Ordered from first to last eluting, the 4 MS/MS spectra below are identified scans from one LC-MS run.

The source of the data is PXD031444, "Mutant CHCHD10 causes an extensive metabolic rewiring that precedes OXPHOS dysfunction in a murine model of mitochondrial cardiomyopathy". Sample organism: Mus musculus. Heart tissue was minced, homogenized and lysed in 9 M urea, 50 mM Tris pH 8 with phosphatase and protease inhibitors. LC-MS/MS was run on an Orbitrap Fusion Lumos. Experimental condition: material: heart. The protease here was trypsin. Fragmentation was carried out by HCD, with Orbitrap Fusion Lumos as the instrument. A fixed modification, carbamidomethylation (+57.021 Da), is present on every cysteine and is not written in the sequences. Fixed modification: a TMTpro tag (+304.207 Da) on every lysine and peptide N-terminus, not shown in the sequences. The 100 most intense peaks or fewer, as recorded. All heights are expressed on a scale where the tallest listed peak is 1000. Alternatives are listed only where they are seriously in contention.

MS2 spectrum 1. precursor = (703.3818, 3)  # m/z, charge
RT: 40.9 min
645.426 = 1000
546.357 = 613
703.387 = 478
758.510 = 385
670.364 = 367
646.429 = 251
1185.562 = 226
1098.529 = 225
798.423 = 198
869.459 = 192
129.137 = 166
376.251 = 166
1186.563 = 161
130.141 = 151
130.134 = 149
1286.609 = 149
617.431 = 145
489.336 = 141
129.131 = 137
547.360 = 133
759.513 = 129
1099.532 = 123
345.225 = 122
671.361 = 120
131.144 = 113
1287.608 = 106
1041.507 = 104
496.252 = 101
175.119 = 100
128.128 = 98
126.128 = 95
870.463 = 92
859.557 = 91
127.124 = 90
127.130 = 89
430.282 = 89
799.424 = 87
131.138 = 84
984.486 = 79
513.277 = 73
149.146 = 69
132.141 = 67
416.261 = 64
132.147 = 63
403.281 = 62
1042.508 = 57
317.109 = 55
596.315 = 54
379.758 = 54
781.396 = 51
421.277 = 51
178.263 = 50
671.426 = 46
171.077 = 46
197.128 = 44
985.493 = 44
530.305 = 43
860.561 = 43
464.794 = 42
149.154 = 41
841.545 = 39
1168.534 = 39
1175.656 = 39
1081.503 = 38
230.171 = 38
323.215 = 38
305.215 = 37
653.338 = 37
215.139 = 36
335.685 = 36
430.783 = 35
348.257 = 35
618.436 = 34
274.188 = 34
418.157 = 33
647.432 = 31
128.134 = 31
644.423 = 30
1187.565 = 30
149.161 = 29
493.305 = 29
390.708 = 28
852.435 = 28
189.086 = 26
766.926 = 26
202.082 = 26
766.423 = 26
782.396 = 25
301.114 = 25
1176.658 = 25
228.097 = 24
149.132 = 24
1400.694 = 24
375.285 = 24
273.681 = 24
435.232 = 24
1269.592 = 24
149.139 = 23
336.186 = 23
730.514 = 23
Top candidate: AIGVLTSGGDAQGM[Oxidation]NAAVR
Reliability: probable
Next best: none found
Peak labels: 175.119 [y1]; 274.188 [y2]; 345.225 [y3]; 416.261 [y4]; 530.305 [y5]; 376.251 [b1]; 489.336 [b2]; 546.357 [b3]; 645.426 [b4]; 758.510 [b5]; 859.557 [b6]; 1175.656 [b10]; 513.277 [y5-NH3]; 670.364 [y7-CH4SO]; 798.423 [y8-CH4SO]; 869.459 [y9-CH4SO]; 984.486 [y10-CH4SO]; 1041.507 [y11-CH4SO]; 1098.529 [y12-CH4SO]; 1185.562 [y13-CH4SO]; 1286.609 [y14-CH4SO]; 841.545 [b6-H2O]; 348.257 [a1]; 617.431 [a4]; 730.514 [a5]; 171.077 [TS-H2O internal]; 189.086 [TS internal]; 197.128 [LT-H2O internal]; 202.082 [SGG internal]; 215.139 [LT internal]; 301.114 [GGDA internal]; 317.109 [SGGD internal]; 305.215 [cleaved tag]; 126.128 [tag reporter]; 127.124 [tag reporter]; 127.130 [tag reporter]; 128.128 [tag reporter]; 128.134 [tag reporter]; 129.131 [tag reporter]; 129.137 [tag reporter]; 130.134 [tag reporter]; 130.141 [tag reporter]; 131.138 [tag reporter]; 131.144 [tag reporter]; 132.141 [tag reporter]; 132.147 [tag reporter]; 547.360 [b3+i]; 618.436 [a4+i]; 646.429 [b4+i]; 647.432 [b4+2i]; 671.361 [y7-CH4SO+i]; 759.513 [b5+i]; 799.424 [y8-CH4SO+i]; 860.561 [b6+i]; 870.463 [y9-CH4SO+i]; 985.493 [y10-CH4SO+i]; 1042.508 [y11-CH4SO+i]; 1099.532 [y12-CH4SO+i]; 1176.658 [b10+i]; 1186.563 [y13-CH4SO+i]; 1187.565 [y13-CH4SO+2i]; 1287.608 [y14-CH4SO+i]

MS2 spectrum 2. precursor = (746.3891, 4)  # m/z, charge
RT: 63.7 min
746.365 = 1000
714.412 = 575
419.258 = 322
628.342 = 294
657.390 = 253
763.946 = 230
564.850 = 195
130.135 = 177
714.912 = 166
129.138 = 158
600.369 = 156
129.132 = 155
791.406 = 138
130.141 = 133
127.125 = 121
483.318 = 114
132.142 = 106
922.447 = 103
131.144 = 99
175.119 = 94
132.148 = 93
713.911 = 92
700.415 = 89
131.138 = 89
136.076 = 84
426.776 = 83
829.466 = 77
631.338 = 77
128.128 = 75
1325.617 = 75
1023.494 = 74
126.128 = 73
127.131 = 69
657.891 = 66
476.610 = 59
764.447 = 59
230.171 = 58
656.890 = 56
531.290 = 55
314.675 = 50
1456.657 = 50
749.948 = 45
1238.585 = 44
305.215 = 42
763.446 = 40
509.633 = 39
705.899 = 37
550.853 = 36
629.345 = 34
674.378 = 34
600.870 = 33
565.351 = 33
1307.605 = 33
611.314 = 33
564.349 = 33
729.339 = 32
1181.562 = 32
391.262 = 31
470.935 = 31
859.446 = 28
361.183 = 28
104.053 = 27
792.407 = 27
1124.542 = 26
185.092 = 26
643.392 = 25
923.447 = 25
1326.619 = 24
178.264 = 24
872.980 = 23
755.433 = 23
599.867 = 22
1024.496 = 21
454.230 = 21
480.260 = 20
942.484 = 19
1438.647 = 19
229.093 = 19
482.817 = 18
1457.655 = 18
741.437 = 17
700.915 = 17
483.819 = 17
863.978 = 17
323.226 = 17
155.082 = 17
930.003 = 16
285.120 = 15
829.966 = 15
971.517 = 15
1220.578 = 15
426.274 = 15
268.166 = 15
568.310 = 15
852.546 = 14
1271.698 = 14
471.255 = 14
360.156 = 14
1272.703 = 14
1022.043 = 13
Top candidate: KDLYANNVMSGGTTMYPGIADR
Reliability: secure
Next best: none found
Peak labels: 175.119 [y1]; 361.183 [y3]; 531.290 [y5]; 628.342 [y6]; 314.675 [y6^2]; 791.406 [y7]; 922.447 [y8]; 1023.494 [y9]; 1124.542 [y10]; 1181.562 [y11]; 1238.585 [y12]; 1325.617 [y13]; 1456.657 [y14]; 852.546 [b2]; 426.776 [b2^2]; 483.318 [b3^2]; 564.850 [b4^2]; 600.369 [b5^2]; 657.390 [b6^2]; 714.412 [b7^2]; 763.946 [b8^2]; 829.466 [b9^2]; 872.980 [b10^2]; 930.003 [b12^2]; 611.314 [y6-NH3]; 1220.578 [y12-H2O]; 1307.605 [y13-H2O]; 1438.647 [y14-H2O]; 705.899 [b7-NH3^2]; 755.433 [b8-NH3^2]; 863.978 [b10-H2O^2]; 971.517 [b13-H2O^2]; 1022.043 [b14-H2O^2]; 155.082 [PG internal]; 229.093 [NN internal]; 268.166 [PGI internal]; 454.230 [PGIAD internal]; 104.053 [imm(M)]; 136.076 [imm(Y)]; 305.215 [cleaved tag]; 126.128 [tag reporter]; 127.125 [tag reporter]; 127.131 [tag reporter]; 128.128 [tag reporter]; 129.132 [tag reporter]; 129.138 [tag reporter]; 130.135 [tag reporter]; 130.141 [tag reporter]; 131.138 [tag reporter]; 131.144 [tag reporter]; 132.142 [tag reporter]; 132.148 [tag reporter]; 483.819 [b3^2+i]; 565.351 [b4^2+i]; 600.870 [b5^2+i]; 629.345 [y6+i]; 657.891 [b6^2+i]; 714.912 [b7^2+i]; 764.447 [b8^2+i]; 792.407 [y7+i]; 829.966 [b9^2+i]; 923.447 [y8+i]; 1024.496 [y9+i]; 1326.619 [y13+i]; 1457.655 [y14+i]

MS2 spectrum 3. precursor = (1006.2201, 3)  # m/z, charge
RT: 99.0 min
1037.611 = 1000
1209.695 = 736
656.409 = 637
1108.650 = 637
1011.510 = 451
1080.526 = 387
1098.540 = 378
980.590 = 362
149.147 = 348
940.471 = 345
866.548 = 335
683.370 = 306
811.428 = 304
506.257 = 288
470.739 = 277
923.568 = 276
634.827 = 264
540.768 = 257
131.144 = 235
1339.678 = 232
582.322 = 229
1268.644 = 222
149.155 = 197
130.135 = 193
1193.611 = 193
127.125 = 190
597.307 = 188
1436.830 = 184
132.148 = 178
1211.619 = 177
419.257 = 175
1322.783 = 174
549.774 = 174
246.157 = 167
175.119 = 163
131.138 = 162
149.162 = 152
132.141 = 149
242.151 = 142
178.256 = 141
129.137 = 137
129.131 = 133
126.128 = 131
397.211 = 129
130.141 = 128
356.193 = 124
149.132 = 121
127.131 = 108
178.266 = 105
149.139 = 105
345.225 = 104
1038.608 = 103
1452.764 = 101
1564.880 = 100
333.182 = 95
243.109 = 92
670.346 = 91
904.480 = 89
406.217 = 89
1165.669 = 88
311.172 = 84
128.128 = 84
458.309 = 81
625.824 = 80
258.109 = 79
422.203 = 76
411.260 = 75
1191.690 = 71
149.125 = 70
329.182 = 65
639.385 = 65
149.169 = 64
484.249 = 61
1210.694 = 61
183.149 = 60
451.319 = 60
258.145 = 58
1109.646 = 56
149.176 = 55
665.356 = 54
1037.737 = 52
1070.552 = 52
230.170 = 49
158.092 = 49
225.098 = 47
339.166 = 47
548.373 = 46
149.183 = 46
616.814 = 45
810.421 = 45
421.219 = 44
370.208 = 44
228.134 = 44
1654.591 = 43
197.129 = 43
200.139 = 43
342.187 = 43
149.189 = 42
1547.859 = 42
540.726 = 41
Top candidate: NYTQEASLGALQNLTAGGGPIPTLVAR
Reliability: secure
Next best: none found
Peak labels: 175.119 [y1]; 246.157 [y2]; 345.225 [y3]; 458.309 [y4]; 656.409 [y6]; 866.548 [y8]; 923.568 [y9]; 980.590 [y10]; 1037.611 [y11]; 1108.650 [y12]; 1209.695 [y13]; 1322.783 [y14]; 1436.830 [y15]; 1564.880 [y16]; 419.257 [b1]; 582.322 [b2]; 683.370 [b3]; 811.428 [b4]; 940.471 [b5]; 1011.510 [b6]; 1098.540 [b7]; 1211.619 [b8]; 1268.644 [b9]; 1339.678 [b10]; 1452.764 [b11]; 158.092 [y1-NH3]; 639.385 [y6-NH3]; 1191.690 [y13-H2O]; 1547.859 [y16-NH3]; 665.356 [b3-H2O]; 1080.526 [b7-H2O]; 1193.611 [b8-H2O]; 1070.552 [a7]; 200.139 [NL-CO internal]; 228.134 [NL internal]; 242.151 [LQ internal]; 243.109 [QN internal]; 258.109 [QE internal]; 258.145 [SLG internal]; 311.172 [NLT-H2O internal]; 329.182 [NLT internal]; 356.193 [LQN internal]; 370.208 [GALQ internal]; 411.260 [PTLV internal]; 126.128 [tag reporter]; 127.125 [tag reporter]; 127.131 [tag reporter]; 128.128 [tag reporter]; 129.131 [tag reporter]; 129.137 [tag reporter]; 130.135 [tag reporter]; 130.141 [tag reporter]; 131.138 [tag reporter]; 131.144 [tag reporter]; 132.141 [tag reporter]; 132.148 [tag reporter]; 1038.608 [y11+i]; 1109.646 [y12+i]; 1210.694 [y13+i]

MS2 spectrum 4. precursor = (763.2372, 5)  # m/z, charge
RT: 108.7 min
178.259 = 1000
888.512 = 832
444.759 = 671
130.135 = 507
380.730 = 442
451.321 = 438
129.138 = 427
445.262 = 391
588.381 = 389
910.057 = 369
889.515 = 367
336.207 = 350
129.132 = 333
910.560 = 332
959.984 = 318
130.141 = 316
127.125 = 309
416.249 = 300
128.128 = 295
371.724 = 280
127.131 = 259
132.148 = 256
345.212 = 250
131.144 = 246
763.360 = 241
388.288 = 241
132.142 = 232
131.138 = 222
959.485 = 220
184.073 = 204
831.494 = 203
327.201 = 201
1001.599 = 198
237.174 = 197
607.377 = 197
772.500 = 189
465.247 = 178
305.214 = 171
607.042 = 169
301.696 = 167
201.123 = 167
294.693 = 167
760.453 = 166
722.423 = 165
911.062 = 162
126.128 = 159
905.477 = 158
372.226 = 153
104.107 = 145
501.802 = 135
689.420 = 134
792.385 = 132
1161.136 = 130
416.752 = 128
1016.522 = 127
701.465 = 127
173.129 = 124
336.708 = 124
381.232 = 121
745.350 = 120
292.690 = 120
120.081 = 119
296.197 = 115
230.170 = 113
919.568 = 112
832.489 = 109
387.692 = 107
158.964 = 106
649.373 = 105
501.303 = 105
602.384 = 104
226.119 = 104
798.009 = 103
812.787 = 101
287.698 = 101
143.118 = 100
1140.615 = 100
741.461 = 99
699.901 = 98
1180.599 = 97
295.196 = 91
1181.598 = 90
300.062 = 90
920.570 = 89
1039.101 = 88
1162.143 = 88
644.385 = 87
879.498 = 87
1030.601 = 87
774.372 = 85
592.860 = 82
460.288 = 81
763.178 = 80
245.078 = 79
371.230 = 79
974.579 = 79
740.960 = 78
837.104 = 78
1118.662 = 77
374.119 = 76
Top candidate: M[Oxidation]ITSAAGIISLLDEEEPQLKEFALHK
Reliability: probable
Next best: none found
Peak labels: 451.321 [y1]; 588.381 [y2]; 294.693 [y2^2]; 701.465 [y3]; 772.500 [y4]; 919.568 [y5]; 460.288 [y5^2]; 740.960 [y7^2]; 910.057 [y10^2]; 607.042 [y10^3]; 974.579 [y11^2]; 1039.101 [y12^2]; 1161.136 [y14^2]; 1030.601 [y6-H2O]; 602.384 [b3-CH4SO]; 689.420 [b4-CH4SO]; 760.453 [b5-CH4SO]; 831.494 [b6-CH4SO]; 888.512 [b7-CH4SO]; 1001.599 [b8-CH4SO]; 120.081 [imm(F)]; 305.214 [cleaved tag]; 126.128 [tag reporter]; 127.125 [tag reporter]; 127.131 [tag reporter]; 128.128 [tag reporter]; 129.132 [tag reporter]; 129.138 [tag reporter]; 130.135 [tag reporter]; 130.141 [tag reporter]; 131.138 [tag reporter]; 131.144 [tag reporter]; 132.142 [tag reporter]; 132.148 [tag reporter]; 295.196 [y2^2+i]; 607.377 [y10^3+i]; 741.461 [y7^2+i]; 889.515 [b7-CH4SO+i]; 910.560 [y10^2+i]; 911.062 [y10^2+2i]; 920.570 [y5+i]